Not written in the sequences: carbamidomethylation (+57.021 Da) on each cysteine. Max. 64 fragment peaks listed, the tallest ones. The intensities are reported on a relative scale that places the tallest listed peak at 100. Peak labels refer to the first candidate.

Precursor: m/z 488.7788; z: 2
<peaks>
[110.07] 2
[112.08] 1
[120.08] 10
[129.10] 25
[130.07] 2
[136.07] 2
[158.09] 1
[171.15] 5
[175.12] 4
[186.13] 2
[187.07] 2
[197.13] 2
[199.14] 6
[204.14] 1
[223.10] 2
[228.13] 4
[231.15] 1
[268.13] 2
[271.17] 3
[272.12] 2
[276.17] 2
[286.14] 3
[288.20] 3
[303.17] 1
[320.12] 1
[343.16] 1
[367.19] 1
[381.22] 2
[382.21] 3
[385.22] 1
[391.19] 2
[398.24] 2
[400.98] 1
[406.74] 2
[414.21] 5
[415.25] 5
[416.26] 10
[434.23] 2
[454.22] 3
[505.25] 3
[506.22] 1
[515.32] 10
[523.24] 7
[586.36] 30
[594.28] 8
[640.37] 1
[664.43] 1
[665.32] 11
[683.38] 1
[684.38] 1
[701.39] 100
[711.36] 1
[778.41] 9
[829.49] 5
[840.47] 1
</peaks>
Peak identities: y1+ +R (175.12), y2+ +L (288.20), y3+ +Q (416.26), y4+ +V (515.32), y5+ +A (586.36), y6+ +D (701.39), y7+ +K (829.49), y7++ (415.25), b2+ +FK (276.17), b3+ +D (391.19), y1-NH3+ (158.09), y2-NH3+ (271.17), y6-H2O+ (683.38), y6-NH3+ (684.38), y7-NH3++ (406.74), b4-NH3++ (223.10), int. VQ (228.13), imm. F (120.08)
Peptide candidates: {"FKDAVQLR": "90%"}
Theoretical neutral mass: 975.5502 Da
Matched intensity: 61%
Cleavages seen: 7 of 7
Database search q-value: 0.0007
From protein: ATP-dependent 6-phosphofructokinase, platelet type (PFKP, P47859)
Protein's organism: Oryctolagus cuniculus
Residues whose order the peaks leave open: none

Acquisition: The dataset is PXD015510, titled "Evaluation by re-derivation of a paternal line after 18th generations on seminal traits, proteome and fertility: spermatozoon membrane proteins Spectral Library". The sample is from Oryctolagus cuniculus cuniculus. Sample details: strain: paternal line R; material: spermatozoa. Proteins were subjected to digestion with trypsin. Mass spectrometer used: TripleTOF 5600.